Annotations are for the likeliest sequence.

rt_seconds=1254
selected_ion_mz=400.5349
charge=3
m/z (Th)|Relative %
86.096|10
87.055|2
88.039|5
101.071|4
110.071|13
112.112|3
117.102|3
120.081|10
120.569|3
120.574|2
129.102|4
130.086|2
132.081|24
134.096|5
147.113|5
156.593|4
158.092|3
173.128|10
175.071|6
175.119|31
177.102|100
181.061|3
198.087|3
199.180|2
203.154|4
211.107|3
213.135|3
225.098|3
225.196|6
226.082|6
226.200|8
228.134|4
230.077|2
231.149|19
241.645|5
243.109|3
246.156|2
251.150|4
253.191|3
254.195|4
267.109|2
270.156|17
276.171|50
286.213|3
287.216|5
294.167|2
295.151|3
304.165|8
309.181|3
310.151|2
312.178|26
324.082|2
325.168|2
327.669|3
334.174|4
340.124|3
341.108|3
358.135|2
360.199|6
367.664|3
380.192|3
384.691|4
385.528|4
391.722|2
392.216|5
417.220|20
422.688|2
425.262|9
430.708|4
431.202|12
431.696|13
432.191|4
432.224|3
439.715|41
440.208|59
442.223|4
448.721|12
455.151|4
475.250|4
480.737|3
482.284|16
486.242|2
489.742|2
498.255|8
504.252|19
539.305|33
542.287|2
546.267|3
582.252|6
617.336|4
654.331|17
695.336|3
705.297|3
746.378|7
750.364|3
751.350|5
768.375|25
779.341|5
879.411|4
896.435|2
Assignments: 175.119 is y1 | 312.178 is y2 | 156.593 is y2++ | 425.262 is y3 | 213.135 is y3++ | 482.284 is y4 | 241.645 is y4++ | 539.305 is y5 | 270.156 is y5++ | 654.331 is y6 | 327.669 is y6++ | 768.375 is y7 | 384.691 is y7++ | 896.435 is y8 | 448.721 is y8++ | 498.255 is y9++ | 304.165 is b2 | 432.224 is b3 | 546.267 is b4 | 158.092 is y1-NH3 | 294.167 is y2-H2O | 295.151 is y2-NH3 | 750.364 is y7-H2O | 751.350 is y7-NH3 | 879.411 is y8-NH3 | 439.715 is y8-H2O++ | 440.208 is y8-NH3++ | 489.742 is y9-NH3++ | 177.102 is a1 | 276.171 is a2 | 228.134 is internal VQ | 230.077 is internal ND | 243.109 is internal QN | 251.150 is internal LH | 358.135 is internal QND | 86.096 is imm. L/I | 87.055 is imm. N | 88.039 is imm. D | 101.071 is imm. Q | 110.071 is imm. H | 120.081 is imm. F
Best candidate: [+57.0215]-FVQNDGGLHR
Chance of being right: 90%
Elemental formula: C51H78N18O16
Explained intensity: 64%
Bonds covered: 9 of 9
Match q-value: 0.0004
Protein's organism: Caenorhabditis elegans

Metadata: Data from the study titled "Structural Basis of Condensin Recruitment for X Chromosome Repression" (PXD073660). Sample from Caenorhabditis elegans. Recorded for this sample: treatment: BS3 cross-linking; dose: 0.5 mM BS3; extract: in-gel trypsin digest of cross-linked bands. Protease used: trypsin. The instrument used was Orbitrap Ascend.